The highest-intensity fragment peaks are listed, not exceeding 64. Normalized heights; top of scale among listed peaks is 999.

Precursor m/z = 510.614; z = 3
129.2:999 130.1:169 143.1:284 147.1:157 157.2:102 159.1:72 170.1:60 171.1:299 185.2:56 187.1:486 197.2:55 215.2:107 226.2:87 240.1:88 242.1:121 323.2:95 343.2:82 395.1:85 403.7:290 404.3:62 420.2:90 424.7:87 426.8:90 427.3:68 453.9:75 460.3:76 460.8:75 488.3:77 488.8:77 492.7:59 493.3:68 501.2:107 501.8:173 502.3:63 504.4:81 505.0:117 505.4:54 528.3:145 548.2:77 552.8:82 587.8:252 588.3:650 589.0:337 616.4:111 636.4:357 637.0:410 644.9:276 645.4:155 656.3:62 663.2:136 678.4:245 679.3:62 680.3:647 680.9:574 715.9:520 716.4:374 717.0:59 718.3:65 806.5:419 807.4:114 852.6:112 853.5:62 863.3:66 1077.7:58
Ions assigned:
  129.2 y1-H2O
  143.1 a2
  147.1 y1
  171.1 b2
  242.1 b3
  404.3 y3
  488.3 y8++
  505.0 precursor-H2O+++
  528.3 b10++
  552.8 y9++
  588.3 y10++
  644.9 y11++
  680.3 y12++
  715.9 y13++
  718.3 y6
Putative IDs:
1) VAALAEEKSRAQEK, probability 0.99
Theoretical neutral mass: 1528.8209 Da
Intensity explained: 39%
Bonds covered: 10 of 13
Neutral mass: 1528.820 Da

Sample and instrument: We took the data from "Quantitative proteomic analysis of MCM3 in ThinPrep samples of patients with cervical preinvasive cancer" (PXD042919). Sample source (organism): Homo sapiens. The protein sample was treated with trypsin for digestion. The fragment scans are low resolution (about ±0.5 m/z).